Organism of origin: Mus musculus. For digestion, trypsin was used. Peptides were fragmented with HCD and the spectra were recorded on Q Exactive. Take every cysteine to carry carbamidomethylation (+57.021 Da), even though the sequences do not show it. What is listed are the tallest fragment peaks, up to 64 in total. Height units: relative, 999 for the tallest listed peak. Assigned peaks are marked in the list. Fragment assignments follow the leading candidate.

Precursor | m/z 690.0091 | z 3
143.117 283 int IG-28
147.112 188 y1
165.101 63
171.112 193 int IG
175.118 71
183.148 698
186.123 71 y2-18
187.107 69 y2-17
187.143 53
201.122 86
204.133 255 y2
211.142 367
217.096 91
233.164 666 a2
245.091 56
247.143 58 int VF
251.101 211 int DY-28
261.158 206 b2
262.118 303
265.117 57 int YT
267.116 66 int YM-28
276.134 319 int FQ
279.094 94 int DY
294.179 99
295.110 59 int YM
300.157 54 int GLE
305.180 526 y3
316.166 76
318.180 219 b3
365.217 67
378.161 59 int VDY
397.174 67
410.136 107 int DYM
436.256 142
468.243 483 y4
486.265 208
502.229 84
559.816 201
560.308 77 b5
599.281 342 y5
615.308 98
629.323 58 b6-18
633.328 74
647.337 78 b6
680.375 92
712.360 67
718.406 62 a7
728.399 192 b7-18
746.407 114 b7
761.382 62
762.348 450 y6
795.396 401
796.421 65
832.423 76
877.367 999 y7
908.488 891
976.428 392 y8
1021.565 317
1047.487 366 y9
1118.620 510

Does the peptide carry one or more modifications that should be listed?
Modifications to report: none.

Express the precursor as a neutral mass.
With 1.00728 as the proton mass, (m/z − 1.00728) × 3 = 2067.005 Da.

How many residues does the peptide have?
Peptide length = 18 residues.

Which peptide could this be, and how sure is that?
FIGLESVFQAVDYMYTGK
Assignment confidence: near certain, 99%

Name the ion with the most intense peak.
The peak at m/z 877.367 belongs to y7, i.e. the last 7 residues (DYMYTGK), charge 1+.

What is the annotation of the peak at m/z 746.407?
The signal at m/z 746.407 is annotated b7: the first 7 residues (FIGLESV), charge 1+.

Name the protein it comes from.
Prostaglandin reductase-3 (Ptgr3, Q8BGC4), residues 343 to 360.